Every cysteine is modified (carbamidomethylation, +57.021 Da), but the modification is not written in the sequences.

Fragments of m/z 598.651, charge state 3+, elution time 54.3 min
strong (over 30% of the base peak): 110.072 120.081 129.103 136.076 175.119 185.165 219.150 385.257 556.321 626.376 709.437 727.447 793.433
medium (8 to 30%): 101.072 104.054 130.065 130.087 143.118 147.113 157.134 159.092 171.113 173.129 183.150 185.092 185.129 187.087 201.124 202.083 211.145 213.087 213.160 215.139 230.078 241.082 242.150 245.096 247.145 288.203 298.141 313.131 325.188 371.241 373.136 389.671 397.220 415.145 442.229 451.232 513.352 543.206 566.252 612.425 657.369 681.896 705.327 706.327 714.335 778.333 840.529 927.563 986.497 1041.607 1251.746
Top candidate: PDSDQPLNSLDVKPLR
Match probability: 99%
Formula: C77H128N22O27; Calculated monoisotopic mass: 1792.9319 Da; Share of listed intensity explained: 36%; Taxon: Homo sapiens
Interpreted peaks: 175.119 y1, 288.203 y2, 385.257 y3, 513.352 y4, 612.425 y5, 727.447 y6, 840.529 y7, 927.563 y8, 1041.607 y9, 1251.746 y11, 626.376 y11(2+), 213.087 b2, 415.145 b4, 543.206 b5, 709.437 y6-H2O, 681.896 y12-NH3(2+), 185.092 a2, 325.188 internal PLN, 101.072 immonium Q

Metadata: Sample from Homo sapiens. Experimental condition: material: bladder tissue; method: LC-MS/MS, Q Exactive HF. MS2 fragmentation method: HCD.